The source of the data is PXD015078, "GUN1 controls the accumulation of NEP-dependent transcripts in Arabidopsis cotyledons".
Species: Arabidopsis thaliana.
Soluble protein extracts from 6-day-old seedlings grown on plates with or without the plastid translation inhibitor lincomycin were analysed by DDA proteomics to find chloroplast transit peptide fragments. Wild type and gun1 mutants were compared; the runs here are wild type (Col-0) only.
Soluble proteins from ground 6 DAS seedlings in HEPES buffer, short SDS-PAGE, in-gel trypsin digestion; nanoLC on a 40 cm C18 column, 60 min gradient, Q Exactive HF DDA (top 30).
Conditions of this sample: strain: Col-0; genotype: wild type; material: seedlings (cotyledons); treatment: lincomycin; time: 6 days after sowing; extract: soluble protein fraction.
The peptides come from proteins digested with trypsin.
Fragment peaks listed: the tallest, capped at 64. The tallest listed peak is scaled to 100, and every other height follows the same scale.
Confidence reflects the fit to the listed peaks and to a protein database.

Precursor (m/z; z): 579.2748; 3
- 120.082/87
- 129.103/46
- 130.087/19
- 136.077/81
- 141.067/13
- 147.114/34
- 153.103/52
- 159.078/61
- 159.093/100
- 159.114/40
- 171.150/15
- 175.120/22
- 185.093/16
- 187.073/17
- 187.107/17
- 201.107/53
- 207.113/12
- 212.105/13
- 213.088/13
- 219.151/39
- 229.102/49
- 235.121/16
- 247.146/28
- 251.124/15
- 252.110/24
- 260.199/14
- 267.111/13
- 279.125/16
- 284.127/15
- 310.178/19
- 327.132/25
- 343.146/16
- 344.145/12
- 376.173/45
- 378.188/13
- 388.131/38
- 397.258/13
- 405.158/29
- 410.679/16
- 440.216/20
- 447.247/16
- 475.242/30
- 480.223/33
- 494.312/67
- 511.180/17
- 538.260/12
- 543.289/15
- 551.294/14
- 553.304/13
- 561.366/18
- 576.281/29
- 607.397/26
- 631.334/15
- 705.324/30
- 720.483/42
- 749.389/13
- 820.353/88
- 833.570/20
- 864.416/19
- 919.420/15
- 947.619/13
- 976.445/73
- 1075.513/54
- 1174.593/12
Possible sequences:
1. DAPMFVVGVN[Deamidated]EHEYK: near certain, 99%
PTMs: deamidation on N10 | Formula: C78H114N18O25S | Mass error: +5.9 ppm | Intensity explained: 44% | Bond coverage: 10 of 14 | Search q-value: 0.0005 | Order taken from the database: D1-A2, M4-V6, H12-E13
What each peak is: y1 = 147.114, y2 = 310.178, y4 = 576.281, y5 = 705.324, y6 = 820.353, y6^2 = 410.679, y7 = 919.420, y8 = 976.445, y9 = 1075.513, y9^2 = 538.260, b2 = 187.073, b3 = 284.127, y1-18 = 129.103, y1-17 = 130.087, a2 = 159.078, int. VN[Deamidated]E = 344.145, int. PMF = 376.173, int. MFV = 378.188, int. PMFV = 475.242, int. N[Deamidated]EHE = 511.180, int. PMFVVG = 631.334, imm. F = 120.082, imm. Y = 136.077